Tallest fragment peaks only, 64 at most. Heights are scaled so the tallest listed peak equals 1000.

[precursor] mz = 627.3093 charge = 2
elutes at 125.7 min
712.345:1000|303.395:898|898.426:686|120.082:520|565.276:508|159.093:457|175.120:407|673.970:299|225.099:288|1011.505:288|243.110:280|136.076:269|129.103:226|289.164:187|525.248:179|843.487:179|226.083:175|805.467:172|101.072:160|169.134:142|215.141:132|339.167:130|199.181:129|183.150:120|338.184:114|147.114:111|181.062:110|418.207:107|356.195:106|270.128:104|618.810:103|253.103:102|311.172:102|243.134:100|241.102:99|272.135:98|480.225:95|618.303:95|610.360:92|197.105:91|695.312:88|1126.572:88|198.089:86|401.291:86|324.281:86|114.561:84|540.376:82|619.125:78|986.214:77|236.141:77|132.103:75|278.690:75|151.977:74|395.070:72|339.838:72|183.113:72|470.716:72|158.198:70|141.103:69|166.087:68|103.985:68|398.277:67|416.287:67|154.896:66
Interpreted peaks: y1 +R = 175.120 | y2 +N = 289.164 | y3 +E = 418.207 | y4 +F = 565.276 | y5 +F = 712.345 | y6 +W = 898.426 | y7 +L = 1011.505 | b2 +QN = 243.110 | b3 +L = 356.195 | y2-NH3 = 272.135 | y5-NH3 = 695.312 | b2-H2O = 225.099 | b2-NH3 = 226.083 | b3-H2O = 338.184 | b3-NH3 = 339.167 | b4-NH3 = 525.248 | a1 = 101.072 | precursor-H2O(2+) = 618.303 | F immonium = 120.082 | W immonium = 159.093 | precursor-H2O(2+) iso1 = 618.810
Assignment: QNLWFFENR
Conf.: 99%
Modifications: none; Chemical formula: C59H80N16O15; Calculated mass: 1252.5989 Da; Intensity explained: 53%; From protein: LD24471p (LD24471, O77477); Taxon: Drosophila melanogaster; Residues the ladder does not order: Q1-N2

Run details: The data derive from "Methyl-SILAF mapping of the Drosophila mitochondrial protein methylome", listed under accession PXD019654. The biological material was derived from Drosophila melanogaster. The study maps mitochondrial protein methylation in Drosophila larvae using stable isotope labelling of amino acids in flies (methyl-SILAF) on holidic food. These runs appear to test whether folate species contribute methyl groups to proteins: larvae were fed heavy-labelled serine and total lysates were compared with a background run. Enzyme: trypsin. MS2 fragmentation method: HCD.